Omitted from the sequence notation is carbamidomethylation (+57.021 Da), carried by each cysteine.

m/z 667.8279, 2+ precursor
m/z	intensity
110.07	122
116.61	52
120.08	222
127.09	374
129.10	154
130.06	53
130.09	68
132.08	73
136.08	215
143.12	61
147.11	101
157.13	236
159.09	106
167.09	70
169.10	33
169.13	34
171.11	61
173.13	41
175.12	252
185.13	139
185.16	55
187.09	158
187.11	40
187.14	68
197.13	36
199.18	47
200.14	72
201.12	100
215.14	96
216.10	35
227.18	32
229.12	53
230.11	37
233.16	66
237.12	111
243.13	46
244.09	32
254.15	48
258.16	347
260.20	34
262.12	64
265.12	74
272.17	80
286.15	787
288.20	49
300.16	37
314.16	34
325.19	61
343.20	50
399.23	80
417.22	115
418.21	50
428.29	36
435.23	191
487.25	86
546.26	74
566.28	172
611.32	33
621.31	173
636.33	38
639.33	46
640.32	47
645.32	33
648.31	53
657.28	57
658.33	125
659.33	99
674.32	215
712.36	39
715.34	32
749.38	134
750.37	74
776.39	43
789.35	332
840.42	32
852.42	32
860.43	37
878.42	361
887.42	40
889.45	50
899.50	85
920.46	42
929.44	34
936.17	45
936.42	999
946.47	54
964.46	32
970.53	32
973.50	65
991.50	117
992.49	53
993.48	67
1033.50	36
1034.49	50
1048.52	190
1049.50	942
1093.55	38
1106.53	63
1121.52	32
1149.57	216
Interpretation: VWIFDQEGGGAR, almost certain, 99%
Modifications: none | Precursor mass error: -0.2 ppm | Intensity explained: 39% | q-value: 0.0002 | Observed mass: 1333.641 Da
Peak labels:
- 175.12: y1
- 417.22: y5
- 546.26: y6
- 674.32: y7
- 789.35: y8
- 936.42: y9
- 1049.50: y10
- 286.15: b2
- 258.16: a2
- 244.09: int. EGG
- 120.08: imm(F)
- 159.09: imm(W)
Likely co-fragmented peptide: ALTGIEQWPYR [z=2] - b2 185.13, b4 343.20, y3 435.23, y4 621.31, y5 749.38, y6 878.42, y7 991.50, y8 1048.52, y9 1149.57

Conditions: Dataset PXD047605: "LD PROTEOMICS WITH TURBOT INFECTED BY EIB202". organism=Scophthalmus maximus. The digestion used trypsin. Fragmentation by HCD; spectra measured on Q Exactive HF.